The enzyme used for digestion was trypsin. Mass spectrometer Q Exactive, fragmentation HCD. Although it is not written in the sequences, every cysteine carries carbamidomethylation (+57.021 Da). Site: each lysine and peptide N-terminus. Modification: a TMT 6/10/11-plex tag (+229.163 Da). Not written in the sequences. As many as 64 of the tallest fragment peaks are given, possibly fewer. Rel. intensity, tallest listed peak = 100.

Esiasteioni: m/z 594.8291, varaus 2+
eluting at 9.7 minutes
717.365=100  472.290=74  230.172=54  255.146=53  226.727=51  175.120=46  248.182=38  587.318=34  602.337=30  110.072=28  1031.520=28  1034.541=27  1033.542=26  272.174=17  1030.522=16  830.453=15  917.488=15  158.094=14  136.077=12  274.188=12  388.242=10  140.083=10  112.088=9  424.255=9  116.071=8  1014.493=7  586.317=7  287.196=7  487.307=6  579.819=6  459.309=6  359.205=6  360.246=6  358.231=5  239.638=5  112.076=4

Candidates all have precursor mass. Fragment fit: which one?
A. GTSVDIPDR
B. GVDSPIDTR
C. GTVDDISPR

GTVDDISPR (C). Matched b and y ions: 4 for A, 3 for B and 12 for C.

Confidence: very strong, 99%
Fragment matches: 175.120 -> y1; 272.174 -> y2; 359.205 -> y3; 472.290 -> y4; 587.318 -> y5; 287.196 -> b1; 388.242 -> b2; 487.307 -> b3; 602.337 -> b4; 717.365 -> b5; 830.453 -> b6; 917.488 -> b7; 158.094 -> y1-NH3; 255.146 -> y2-NH3; 360.246 -> a2; 459.309 -> a3; 586.317 -> prec-NH3(2+); 112.088 -> Imm-R-NH3; 230.172 -> cleaved tag